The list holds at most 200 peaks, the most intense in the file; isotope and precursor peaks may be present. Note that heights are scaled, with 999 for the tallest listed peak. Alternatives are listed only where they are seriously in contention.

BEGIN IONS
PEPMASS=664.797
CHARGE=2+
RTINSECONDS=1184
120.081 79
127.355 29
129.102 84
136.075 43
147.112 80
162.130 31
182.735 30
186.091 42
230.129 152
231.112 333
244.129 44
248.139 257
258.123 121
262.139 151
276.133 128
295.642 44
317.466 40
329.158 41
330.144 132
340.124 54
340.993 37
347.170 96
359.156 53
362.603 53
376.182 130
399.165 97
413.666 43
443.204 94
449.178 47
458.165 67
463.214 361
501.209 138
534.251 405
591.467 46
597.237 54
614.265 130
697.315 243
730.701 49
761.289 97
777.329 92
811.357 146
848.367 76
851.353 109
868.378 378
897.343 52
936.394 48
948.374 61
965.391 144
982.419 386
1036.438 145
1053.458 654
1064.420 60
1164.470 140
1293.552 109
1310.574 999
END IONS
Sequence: QFANGNYASNDK
How sure: secure, 99%
Modifications: none | Share of listed intensity explained: 66% | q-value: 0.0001 | Measured neutral mass: 1327.579 Da | Residues the ladder does not order: Q1-F2
Fragment annotation: F immonium = 120.081, y1-H2O = 129.102, Y immonium = 136.075, y1 = 147.112, y2-H2O = 244.129, a2 = 248.139, b2-H2O = 258.123, y2 = 262.139, b2 = 276.133, b3-H2O = 329.158, b3-NH3 = 330.144, b3 = 347.170, y3-NH3 = 359.156, y3 = 376.182, b4-H2O = 443.204, NGNY internal = 449.178, y4 = 463.214, b5-NH3 = 501.209, y5 = 534.251, b6-H2O = 614.265, y6 = 697.315, b7-H2O = 777.329, y7 = 811.357, b8-H2O = 848.367, y8-NH3 = 851.353, y8 = 868.378, y9-NH3 = 965.391, y9 = 982.419, y10-NH3 = 1036.438, y10 = 1053.458, b11-H2O = 1164.470

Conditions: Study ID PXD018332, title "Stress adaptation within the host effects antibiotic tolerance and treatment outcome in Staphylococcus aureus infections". The sample derives from Staphylococcus aureus. Insoluble protein fraction digested with trypsin by microwave-assisted digestion (60°C, 30 min), dried, dissolved in 0.1% formic acid; nanoAcquity UPLC coupled to Q Exactive, HCD fragmentation. Sample details: extract: insoluble protein fraction, trypsin digest. Digestion was done with trypsin. Spectra from Q Exactive.